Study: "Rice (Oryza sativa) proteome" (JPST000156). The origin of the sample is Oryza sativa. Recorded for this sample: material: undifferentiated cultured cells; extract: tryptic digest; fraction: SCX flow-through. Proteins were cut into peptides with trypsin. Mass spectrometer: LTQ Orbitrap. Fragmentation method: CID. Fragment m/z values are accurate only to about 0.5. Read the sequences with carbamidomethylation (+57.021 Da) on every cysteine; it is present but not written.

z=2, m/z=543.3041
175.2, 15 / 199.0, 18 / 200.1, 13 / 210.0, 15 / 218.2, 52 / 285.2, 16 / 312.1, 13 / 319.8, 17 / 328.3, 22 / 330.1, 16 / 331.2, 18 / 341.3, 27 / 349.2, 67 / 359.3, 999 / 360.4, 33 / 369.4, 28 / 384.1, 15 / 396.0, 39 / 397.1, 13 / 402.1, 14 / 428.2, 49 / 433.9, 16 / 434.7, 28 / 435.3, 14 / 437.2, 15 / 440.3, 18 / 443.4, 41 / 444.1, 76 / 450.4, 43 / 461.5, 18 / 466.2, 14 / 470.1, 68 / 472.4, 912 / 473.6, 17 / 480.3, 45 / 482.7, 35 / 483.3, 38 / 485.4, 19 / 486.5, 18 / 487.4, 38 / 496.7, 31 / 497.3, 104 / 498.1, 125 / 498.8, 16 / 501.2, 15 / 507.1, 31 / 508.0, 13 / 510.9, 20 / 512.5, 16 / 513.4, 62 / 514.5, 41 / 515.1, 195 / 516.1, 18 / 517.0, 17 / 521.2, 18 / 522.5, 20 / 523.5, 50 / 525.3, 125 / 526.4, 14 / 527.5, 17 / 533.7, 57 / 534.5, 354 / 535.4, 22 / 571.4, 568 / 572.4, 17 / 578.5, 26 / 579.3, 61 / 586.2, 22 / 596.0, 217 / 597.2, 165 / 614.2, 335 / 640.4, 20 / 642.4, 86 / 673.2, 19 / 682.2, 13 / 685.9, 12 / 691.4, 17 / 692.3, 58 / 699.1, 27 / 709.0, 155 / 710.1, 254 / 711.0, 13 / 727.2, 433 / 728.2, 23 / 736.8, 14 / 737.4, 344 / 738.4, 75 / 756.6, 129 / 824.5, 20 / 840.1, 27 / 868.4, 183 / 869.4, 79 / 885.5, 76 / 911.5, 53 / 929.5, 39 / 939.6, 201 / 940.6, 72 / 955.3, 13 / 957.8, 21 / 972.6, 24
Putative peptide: LSENAVLPSR (0.90)
Mods: none
Monoisotopic mass: 1084.5877 Da
Matched intensity: 59%
Backbone bonds with an ion: 9 of 9
Precursor neutral mass: 1084.594 Da
Residues the ladder does not order: none
Peak annotations: 341.3 y(3)-H2O; 359.3 y(3); 360.4 y(3) M+1; 444.1 b(4); 472.4 y(4); 473.6 y(4) M+1; 497.3 b(5)-H2O; 498.1 b(5)-NH3; 515.1 b(5); 516.1 b(5) M+1; 534.5 precursor-H2O++; 571.4 y(5); 572.4 y(5) M+1; 614.2 b(6); 642.4 y(6); 727.2 b(7); 728.2 b(7) M+1; 756.6 y(7); 824.5 b(8); 868.4 y(8)-NH3; 869.4 y(8)-NH3 M+1; 885.5 y(8); 911.5 b(9); 972.6 y(9)